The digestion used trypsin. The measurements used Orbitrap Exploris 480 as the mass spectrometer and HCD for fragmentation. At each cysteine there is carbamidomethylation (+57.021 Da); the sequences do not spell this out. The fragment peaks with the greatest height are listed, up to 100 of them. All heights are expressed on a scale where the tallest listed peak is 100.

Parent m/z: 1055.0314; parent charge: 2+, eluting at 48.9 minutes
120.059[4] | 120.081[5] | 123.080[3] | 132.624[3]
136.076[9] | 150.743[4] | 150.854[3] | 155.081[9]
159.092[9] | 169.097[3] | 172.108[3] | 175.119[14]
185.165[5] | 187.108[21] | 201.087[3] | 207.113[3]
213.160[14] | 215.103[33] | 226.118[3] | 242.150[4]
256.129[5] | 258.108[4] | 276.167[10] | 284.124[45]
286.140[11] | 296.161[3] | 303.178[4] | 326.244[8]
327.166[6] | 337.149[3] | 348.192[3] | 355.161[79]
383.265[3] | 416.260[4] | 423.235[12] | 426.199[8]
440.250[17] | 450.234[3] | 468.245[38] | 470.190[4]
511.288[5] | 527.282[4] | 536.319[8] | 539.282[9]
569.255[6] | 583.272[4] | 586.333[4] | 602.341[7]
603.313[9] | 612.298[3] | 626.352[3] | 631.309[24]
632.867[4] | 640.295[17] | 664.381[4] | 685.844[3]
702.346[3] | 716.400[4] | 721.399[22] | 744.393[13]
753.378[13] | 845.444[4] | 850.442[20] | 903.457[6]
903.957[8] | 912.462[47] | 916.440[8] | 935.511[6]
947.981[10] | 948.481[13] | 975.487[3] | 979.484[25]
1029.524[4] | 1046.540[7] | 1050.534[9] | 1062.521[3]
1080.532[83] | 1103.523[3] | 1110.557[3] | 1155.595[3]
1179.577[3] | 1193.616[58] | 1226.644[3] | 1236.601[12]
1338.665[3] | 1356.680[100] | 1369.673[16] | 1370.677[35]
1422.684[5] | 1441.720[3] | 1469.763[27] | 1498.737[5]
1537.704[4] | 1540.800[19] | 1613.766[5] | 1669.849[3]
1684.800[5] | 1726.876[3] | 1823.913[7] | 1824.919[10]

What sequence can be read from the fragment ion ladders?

Given a precursor m/z of 1055.0314 and a charge of 2+, the neutral mass equals 2108.048 Da.

From a start of water plus a proton (19.018), the y ions read from the C-terminal end:
y1 175.119: +156.101 = R
y2 276.167: +101.048 = T
y3 423.235: +147.068 = F
y4 536.319: +113.084 = L/I
y5 664.381: +128.062 = Q
y6 721.399: +57.018 = G
y7 850.442: +129.043 = E
y8 979.484: +129.042 = E
y9 1080.532: +101.048 = T
y10 1193.616: +113.084 = L/I
y11 1356.680: +163.064 = Y
y12 1469.763: +113.083 = L/I
y13 1540.800: +71.037 = A
y14 1669.849: +129.049 = E
y15 1726.876: +57.027 = G
y16 1823.913: +97.037 = P
The whole peptide (MH+) lies 285.14 above the last y ion, matching tentatively E + R, or V + W, order unknown

The b ladder begins at 1.007 (a proton) and is read from the N-terminus:
b2 215.103: +214.096 = tentatively D + V, order unknown
b3 286.140: +71.037 = A
b 569.255: +283.115 = tentatively P + W, order unknown
b 640.295: +71.040 = A
b 753.378: +113.083 = L/I
b 916.440: +163.062 = Y
b 1029.524: +113.084 = L/I

That gives <214.096>APGEALYLTEEGQLFTR; these steps do not settle the rest. L = Leu or Ile.

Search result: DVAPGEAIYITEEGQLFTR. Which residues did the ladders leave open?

DV accounts for the 214.096 gap (calc. 214.095).
Its calculated mass is 2108.043 Da, and the precursor gives 2108.048.

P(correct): 99%
What each peak is:
| m/z | ion |
|---|---|
| 120.081 | immonium F |
| 136.076 | immonium Y |
| 155.081 | int(PG) |
| 169.097 | int(AP) |
| 175.119 | y1 |
| 187.108 | a2 |
| 201.087 | int(EA) |
| 215.103 | b2 |
| 226.118 | int(APG) |
| 242.150 | int(QL) |
| 258.108 | int(GEA) |
| 276.167 | y2 |
| 284.124 | int(PGE) |
| 286.140 | b3 |
| 348.192 | int(AIY) |
| 355.161 | int(APGE) |
| 423.235 | y3 |
| 468.245 | int(PGEAI) |
| 536.319 | y4 |
| 569.255 | b6 |
| 612.298 | a7 |
| 631.309 | int(PGEAIY) |
| 640.295 | b7 |
| 664.381 | y5 |
| 721.399 | y6 |
| 753.378 | b8 |
| 850.442 | y7 |
| 903.457 | y16-H2O++ |
| 903.957 | y16-NH3++ |
| 912.462 | y16++ |
| 916.440 | b9 |
| 947.981 | y17++ |
| 948.481 | y17++ iso1 |
| 979.484 | y8 |
| 1029.524 | b10 |
| 1062.521 | y9-H2O |
| 1080.532 | y9 |
| 1193.616 | y10 |
| 1338.665 | y11-H2O |
| 1356.680 | y11 |
| 1469.763 | y12 |
| 1540.800 | y13 |
| 1669.849 | y14 |
| 1726.876 | y15 |
| 1823.913 | y16 |
| 1824.919 | y16 iso1 |